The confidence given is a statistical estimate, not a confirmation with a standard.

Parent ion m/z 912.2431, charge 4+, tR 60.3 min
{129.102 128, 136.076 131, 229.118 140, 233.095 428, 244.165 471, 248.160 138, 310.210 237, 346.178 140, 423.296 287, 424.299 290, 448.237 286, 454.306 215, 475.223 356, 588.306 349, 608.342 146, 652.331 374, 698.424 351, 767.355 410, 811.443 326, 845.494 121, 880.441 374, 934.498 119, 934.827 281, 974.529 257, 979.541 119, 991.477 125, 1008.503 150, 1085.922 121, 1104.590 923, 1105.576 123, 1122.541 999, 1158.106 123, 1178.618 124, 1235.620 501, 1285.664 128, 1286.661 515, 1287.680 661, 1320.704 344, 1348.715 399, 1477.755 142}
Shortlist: {"IDYGVFAKLPNLLQLHLEHNNLEEFPFPLPK": "90%"}
Elemental formula: C174H261N41O45
Calculated mass: 3644.9395 Da
Explained intensity: 29%
Protein's organism: Homo sapiens
Order not shown by the fragments: I1-D2, Y3-P10, N11-L12, L13-H16, L17-E23, P26-F27, P28-L29, P30-K31
Fragment matches: 129.102 y(1)-H2O | 136.076 immonium Y | 229.118 b(2) | 244.165 y(2) | 454.306 y(4) | 608.342 b(16)^3+ | 698.424 y(6) | 845.494 y(7) | 934.498 b(24)^3+ | 934.827 b(24)^3+ iso1 | 974.529 y(8) | 1104.590 b(10) | 1158.106 y(19)^2+

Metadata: Species: Homo sapiens. Digestion: trypsin. Precursors were fragmented using HCD.